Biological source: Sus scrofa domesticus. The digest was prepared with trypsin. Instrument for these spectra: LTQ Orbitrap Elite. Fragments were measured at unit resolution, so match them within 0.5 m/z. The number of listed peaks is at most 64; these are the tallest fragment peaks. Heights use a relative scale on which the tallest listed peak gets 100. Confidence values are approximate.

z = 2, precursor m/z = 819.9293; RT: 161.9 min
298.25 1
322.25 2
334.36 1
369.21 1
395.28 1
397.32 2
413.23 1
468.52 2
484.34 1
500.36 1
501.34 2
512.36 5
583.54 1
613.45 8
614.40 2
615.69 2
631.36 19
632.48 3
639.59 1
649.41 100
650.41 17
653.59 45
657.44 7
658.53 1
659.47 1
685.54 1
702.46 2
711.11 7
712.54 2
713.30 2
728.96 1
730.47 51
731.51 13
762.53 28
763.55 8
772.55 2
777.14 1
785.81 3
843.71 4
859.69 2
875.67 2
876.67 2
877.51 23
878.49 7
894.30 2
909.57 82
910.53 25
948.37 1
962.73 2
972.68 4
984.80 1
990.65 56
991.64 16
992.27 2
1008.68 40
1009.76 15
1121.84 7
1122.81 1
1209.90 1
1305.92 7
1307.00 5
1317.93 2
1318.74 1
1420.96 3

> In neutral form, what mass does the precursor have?
First m/z − 1.00728, then × 2: 1637.844 Da.

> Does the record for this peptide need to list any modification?
None to report.

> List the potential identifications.
1. AFDPSLVFIPTEFR (0.99)

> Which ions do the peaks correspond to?
y2 322.25, b5-NH3 501.34, b6-H2O 613.45, b6 631.36, y5 649.41, y5 M+1 650.41, y11++ 653.59, y12++ 711.11, b7 730.47, b7 M+1 731.51, y6 762.53, y6 M+1 763.55, b8 877.51, b8 M+1 878.49, y7 909.57, y7 M+1 910.53, b9-H2O 972.68, b9 990.65, y8 1008.68, y8 M+1 1009.76, y9 1121.84, y9 M+1 1122.81, y11 1305.92, y11 M+1 1307.00, b12 1317.93, b12 M+1 1318.74, y12 1420.96

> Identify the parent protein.
Collagen alpha-3(VI) chain (COL6A3, A0A8D0XST9), residues 595 to 608 (not unique: other genes encoding it, 97).